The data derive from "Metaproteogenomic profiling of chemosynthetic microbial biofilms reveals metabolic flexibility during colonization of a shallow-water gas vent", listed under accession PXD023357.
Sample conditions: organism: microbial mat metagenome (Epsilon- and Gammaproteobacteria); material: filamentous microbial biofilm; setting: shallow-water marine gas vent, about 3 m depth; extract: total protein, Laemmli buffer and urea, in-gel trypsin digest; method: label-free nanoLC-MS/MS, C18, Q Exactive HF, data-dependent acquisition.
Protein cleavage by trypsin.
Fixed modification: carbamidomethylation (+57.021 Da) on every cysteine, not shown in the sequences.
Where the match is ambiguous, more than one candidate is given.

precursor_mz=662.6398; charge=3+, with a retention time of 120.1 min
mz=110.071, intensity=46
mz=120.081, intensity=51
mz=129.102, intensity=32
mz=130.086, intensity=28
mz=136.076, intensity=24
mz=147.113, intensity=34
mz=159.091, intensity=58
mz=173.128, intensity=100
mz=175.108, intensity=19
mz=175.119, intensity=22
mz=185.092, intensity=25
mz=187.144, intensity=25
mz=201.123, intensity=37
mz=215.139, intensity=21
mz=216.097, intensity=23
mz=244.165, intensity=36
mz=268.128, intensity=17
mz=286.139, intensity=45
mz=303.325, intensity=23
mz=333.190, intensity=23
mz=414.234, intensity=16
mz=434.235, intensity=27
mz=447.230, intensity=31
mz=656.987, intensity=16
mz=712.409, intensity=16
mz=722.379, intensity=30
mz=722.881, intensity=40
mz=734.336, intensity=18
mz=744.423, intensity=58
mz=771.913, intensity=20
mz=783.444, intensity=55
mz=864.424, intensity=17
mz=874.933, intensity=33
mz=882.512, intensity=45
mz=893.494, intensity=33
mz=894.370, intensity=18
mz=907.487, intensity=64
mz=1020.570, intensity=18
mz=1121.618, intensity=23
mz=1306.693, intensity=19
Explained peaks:
* 175.119 = y1
* 333.190 = y3
* 447.230 = y4
* 734.336 = y7
* 894.370 = y8
* 864.424 = b8
* 120.081 = Imm-F
* 136.076 = Imm-Y
Suggested sequence: GPYGTQFIIDCATDNGTR
Confidence: 85%
Formula: C84H128N24O30S
Theoretical neutral mass: 1984.8949 Da
Explained intensity: 16%
Bond coverage: 6 of 17
Measured neutral mass: 1984.898 Da
Residues whose order the peaks leave open: G1-I8, I9-D10, A12-D14, G16-T17